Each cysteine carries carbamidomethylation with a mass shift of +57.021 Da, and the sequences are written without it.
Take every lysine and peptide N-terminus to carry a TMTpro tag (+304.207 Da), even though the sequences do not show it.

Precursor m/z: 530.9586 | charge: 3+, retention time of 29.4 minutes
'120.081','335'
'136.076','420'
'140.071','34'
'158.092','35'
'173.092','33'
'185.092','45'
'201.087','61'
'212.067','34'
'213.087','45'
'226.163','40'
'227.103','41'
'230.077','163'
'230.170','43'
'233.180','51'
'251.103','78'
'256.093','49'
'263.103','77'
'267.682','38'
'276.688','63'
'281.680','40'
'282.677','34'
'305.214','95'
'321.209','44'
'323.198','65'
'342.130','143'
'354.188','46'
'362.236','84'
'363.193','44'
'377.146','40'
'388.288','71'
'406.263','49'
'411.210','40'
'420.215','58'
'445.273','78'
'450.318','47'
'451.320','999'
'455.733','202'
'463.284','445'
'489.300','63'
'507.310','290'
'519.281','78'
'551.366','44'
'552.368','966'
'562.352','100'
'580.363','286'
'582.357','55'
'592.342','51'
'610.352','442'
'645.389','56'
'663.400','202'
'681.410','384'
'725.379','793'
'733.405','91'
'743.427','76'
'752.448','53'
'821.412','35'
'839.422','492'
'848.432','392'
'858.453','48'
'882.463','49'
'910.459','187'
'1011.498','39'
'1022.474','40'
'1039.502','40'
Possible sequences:
  GTFDNAETK, probability 99%
Calculated mass: 1589.8546 Da; Precursor mass error: -0.4 ppm; Bonds covered: 8 of 8; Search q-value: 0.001; Organism: Mus musculus; Order not shown by the fragments: none
Fragment annotation: 120.081 immonium F, 173.092 int. AE-28, 201.087 int. AE, 226.163 y1^2, 230.077 int. DN, 263.103 int. FD, 267.682 y2-18^2, 276.688 y2^2, 305.214 whole tag, 362.236 b1, 377.146 int. FDN, 445.273 b2-18, 451.320 y1, 463.284 b2, 552.368 y2, 582.357 a3, 592.342 b3-18, 610.352 b3, 663.400 y3-18, 681.410 y3, 725.379 b4, 752.448 y4, 821.412 b5-18, 839.422 b5, 882.463 a6, 910.459 b6, 1022.474 b7-17, 1039.502 b7

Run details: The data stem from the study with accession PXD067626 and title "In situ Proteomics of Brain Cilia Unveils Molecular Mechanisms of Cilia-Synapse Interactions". The sample originates from Mus musculus. Sample conditions: extract: streptavidin-enriched biotinylated proteins; fraction: fraction 4. The peptides come from proteins digested with trypsin. The fragmentation method was HCD.